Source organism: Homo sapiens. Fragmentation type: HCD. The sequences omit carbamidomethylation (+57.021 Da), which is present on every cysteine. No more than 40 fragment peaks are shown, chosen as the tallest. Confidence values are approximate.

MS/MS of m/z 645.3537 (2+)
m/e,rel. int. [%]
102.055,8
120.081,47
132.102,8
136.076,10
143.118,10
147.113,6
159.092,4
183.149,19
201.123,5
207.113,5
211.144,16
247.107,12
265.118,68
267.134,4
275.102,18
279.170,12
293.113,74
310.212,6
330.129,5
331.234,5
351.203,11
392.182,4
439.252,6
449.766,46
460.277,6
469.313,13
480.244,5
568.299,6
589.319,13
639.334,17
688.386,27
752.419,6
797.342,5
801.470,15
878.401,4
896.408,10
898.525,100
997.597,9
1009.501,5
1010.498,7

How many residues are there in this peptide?
Its length is 11 residues.

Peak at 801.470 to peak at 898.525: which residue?
Gap 97.055: proline (P), residue mass 97.053.

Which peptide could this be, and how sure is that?
EYVPLVEEALK - secure

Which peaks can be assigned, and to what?
a1 102.055
immonium Y 136.076
y1 147.113
int. PL-CO 183.149
int. PL 211.144
a2 265.118
b2-H2O 275.102
b2 293.113
int. VPL 310.212
int. EEA 330.129
y3 331.234
b3 392.182
int. PLVE 439.252
y8++ 449.766
y4 460.277
int. PLVEE 568.299
y5 589.319
int. PLVEEA 639.334
y6 688.386
y7 801.470
y8 898.525
y9 997.597

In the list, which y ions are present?
y1, y3, y4, y5, y6, y7, y8 and y9.